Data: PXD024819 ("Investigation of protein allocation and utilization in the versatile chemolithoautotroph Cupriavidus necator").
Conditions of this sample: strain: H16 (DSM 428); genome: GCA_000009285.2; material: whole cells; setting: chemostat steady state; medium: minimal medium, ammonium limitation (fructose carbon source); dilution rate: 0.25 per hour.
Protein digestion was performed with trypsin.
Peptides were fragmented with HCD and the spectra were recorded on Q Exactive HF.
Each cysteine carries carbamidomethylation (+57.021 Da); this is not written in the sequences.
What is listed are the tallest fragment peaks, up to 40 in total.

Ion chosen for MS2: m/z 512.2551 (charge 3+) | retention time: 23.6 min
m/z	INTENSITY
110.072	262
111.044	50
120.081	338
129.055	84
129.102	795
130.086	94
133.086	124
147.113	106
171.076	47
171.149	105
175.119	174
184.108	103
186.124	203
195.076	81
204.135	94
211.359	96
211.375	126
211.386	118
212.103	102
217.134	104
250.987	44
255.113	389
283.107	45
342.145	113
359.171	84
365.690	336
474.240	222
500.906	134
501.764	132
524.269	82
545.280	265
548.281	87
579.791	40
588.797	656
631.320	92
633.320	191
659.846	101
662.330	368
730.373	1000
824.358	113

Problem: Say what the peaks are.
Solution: y1 (175.119) | y5 (633.320) | y6 (730.373) | y6 2+ (365.690) | y9 2+ (501.764) | y10 2+ (545.280) | y11 2+ (588.797) | y12 2+ (662.330) | y13 3+ (474.240) | b2 (212.103) | b3 (359.171) | y11-H2O 2+ (579.791) | b2-NH3 (195.076) | b3-NH3 (342.145) | a2 (184.108) | internal GK (186.124) | F immonium (120.081)

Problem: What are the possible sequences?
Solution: NPFSSSGKPSEIER (very strong, 99%)